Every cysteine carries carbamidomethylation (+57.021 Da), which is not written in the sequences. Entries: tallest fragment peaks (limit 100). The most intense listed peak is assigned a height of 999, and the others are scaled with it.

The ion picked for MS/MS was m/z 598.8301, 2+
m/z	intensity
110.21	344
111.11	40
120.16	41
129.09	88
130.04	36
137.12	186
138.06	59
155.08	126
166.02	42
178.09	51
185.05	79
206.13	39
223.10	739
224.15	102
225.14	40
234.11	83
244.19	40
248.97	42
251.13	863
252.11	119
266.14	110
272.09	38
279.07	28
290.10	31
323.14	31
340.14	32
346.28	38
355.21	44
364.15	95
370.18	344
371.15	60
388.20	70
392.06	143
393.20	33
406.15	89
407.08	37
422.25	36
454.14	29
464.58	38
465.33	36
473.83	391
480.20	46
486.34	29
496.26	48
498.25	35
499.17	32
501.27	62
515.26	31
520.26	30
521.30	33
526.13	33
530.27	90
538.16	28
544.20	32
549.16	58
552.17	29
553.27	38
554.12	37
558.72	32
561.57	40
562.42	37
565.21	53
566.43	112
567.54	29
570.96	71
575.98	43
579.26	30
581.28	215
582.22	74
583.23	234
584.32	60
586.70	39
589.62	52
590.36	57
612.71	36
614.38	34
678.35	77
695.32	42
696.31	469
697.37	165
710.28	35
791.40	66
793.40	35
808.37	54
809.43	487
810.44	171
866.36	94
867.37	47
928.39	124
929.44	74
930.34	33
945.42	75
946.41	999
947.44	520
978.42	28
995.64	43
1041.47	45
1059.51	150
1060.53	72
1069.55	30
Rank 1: HLHLISSHSR(+10)
Confidence: firm
Mods: a heavy SILAC label on R10; Molecular formula: C45[13C]6H83N15[15N]4O14; Intensity explained: 62%; From protein: Tubulin-specific chaperone D (TBCD, Q9BTW9); Precursor neutral mass: 1195.646 Da; Residues the ladder does not order: S7-H8
Assignments:
185.05: y1
272.09: y2
496.26: y4
583.23: y5
696.31: y6
809.43: y7
946.41: y8
473.83: y8(2+)
1059.51: y9
530.27: y9(2+)
251.13: b2
388.20: b3
501.27: b4
614.38: b5
392.06: y3-NH3
565.21: y5-H2O
678.35: y6-H2O
791.40: y7-H2O
928.39: y8-H2O
234.11: b2-NH3
370.18: b3-H2O
223.10: a2
393.20: y3-NH3+i
584.32: y5+i
697.37: y6+i
810.44: y7+i
947.44: y8+i
1060.53: y9+i

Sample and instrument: The sample derives from Homo sapiens. The data come from Orbitrap Fusion. Fragment tolerance: 0.5 m/z.